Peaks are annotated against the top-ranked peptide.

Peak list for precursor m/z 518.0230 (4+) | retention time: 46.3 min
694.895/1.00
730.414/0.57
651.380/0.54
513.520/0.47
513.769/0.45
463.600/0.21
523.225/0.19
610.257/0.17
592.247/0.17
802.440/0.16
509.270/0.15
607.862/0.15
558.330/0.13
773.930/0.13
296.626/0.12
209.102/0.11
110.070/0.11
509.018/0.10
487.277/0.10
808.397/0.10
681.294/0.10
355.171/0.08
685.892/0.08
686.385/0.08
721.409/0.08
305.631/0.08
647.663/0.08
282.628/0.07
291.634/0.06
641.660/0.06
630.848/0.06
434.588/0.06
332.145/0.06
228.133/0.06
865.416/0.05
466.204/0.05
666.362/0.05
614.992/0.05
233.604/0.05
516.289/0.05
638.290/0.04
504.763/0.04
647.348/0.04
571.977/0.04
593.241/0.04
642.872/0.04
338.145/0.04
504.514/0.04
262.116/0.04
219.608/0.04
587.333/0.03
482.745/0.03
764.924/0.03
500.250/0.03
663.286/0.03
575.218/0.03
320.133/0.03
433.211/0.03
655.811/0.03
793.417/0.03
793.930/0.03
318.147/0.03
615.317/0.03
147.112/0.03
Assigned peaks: y1 +K = 147.112 | y9++ = 558.330 | y10++ +V = 607.862 | y11++ +S = 651.380 | y11+++ = 434.588 | y12++ +S = 694.895 | y12+++ = 463.600 | y13++ +A = 730.414 | y13+++ = 487.277 | y14++ +S = 773.930 | y14+++ = 516.289 | y15++ +G = 802.440 | b2 +HA = 209.102 | b3 +E = 338.145 | b4 +Q = 466.204 | b4++ = 233.604 | b5 +G = 523.225 | b5++ = 262.116 | b6 +S = 610.257 | b6++ = 305.631 | b7 +A = 681.294 | b13++ = 655.811 | b18+++ = 641.660 | y11-NH3++ = 642.872 | y12-H2O++ = 685.892 | y12-NH3++ = 686.385 | y13-H2O++ = 721.409 | y14-H2O++ = 764.924 | y15-NH3++ = 793.930 | b3-H2O = 320.133 | b6-H2O = 592.247 | b6-H2O++ = 296.626 | b7-H2O = 663.286 | b7-H2O++ = 332.145 | precursor-H2O++++ = 513.520 | precursor-NH3++++ = 513.769 | imm(H) = 110.070
Best candidate: HAEQGSASSVARELERITK
Estimated confidence: 0.99
Also possible: nothing close
PTMs: none
Molecular formula: C85H145N29O31
Calculated mass: 2068.0661 Da
Precursor error: -1.6 ppm
Intensity explained: 80%

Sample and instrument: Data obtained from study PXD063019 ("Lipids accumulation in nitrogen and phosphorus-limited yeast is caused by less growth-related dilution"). Species listed for the study: Yarrowia lipolytica and Rhodotorula toruloides. Recorded for this sample: strain: IFO0880; material: cells; method: label-free data-dependent acquisition, Orbitrap Fusion Lumos. Enzyme used for proteolysis: trypsin. Peptide fragmentation: HCD.